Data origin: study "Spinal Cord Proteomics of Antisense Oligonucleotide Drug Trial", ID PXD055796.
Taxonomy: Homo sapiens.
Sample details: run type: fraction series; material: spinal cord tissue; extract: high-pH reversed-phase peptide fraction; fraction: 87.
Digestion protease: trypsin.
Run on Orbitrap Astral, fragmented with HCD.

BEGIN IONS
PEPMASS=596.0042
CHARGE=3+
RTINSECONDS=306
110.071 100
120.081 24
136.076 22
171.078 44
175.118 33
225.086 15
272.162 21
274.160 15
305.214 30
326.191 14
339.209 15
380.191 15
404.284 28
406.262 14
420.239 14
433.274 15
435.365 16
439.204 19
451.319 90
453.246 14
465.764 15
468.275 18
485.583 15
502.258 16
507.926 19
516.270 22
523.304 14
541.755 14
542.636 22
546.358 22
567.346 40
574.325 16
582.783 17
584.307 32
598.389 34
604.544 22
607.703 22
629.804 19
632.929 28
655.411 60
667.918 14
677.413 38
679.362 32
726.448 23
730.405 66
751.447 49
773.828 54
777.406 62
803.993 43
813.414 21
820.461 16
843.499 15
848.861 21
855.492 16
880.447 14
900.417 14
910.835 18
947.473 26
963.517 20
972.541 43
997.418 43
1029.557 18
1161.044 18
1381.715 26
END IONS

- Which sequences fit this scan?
  (tmtpro)-VYYLEHPEK(tmtpro) (prob. 99%)

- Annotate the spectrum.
  - 451.319: y(1)
- 677.413: y(3)
- 339.209: y(3)^2
- 404.284: b(1)
- 567.346: b(2)
- 730.405: b(3)
- 843.499: b(4)
- 972.541: b(5)
- 380.191: internal-LEH
- 110.071: immonium H
- 136.076: immonium Y
- 305.214: intact tag

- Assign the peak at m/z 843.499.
  At m/z 843.499 the ion is b(4), which denotes the first 4 residues (VYYL), charge 1+.

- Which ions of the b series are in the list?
  b1, b2, b3, b4 and b5.

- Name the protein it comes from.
  Hyaluronan and proteoglycan link protein 3 (HAPLN3, Q96S86), residues 268 to 276.